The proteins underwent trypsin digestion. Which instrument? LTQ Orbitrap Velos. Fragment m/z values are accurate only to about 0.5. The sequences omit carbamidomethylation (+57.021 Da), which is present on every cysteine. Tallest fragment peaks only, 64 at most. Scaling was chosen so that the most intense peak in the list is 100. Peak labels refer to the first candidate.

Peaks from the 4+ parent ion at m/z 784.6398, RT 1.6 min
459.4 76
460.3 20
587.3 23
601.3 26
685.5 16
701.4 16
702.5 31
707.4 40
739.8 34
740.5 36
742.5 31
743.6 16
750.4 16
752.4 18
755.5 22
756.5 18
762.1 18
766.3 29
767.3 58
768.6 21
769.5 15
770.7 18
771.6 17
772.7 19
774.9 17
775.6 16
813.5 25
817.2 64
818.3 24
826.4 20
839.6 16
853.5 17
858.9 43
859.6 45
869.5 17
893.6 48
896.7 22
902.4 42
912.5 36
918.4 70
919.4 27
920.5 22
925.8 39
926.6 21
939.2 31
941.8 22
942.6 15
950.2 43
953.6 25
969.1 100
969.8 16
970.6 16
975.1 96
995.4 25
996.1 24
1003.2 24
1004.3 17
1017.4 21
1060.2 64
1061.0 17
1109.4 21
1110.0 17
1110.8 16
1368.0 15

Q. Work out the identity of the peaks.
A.
* 459.4 = y4+
* 587.3 = y6+
* 702.5 = y7+
* 817.2 = y8+
* 918.4 = y9+
* 1017.4 = y10+
* 975.1 = y28+++
* 858.9 = b17++
* 939.2 = b18++
* 1060.2 = b20++
* 1110.0 = b21++
* 1368.0 = b27++
* 685.5 = y7-NH3+
* 953.6 = a10+
* 460.3 = y4+ 13C
* 818.3 = y8+ 13C
* 919.4 = y9+ 13C

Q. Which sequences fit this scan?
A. NVVGNLILSAEHQGGNICIEVTDDGAGLNR
ID confidence: 99%

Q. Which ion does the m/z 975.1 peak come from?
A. m/z 975.1 is assigned as y28+++, that is, the last 28 residues (VGNLILSAEHQGGNICIEVTDDGAGLNR), charge 3+.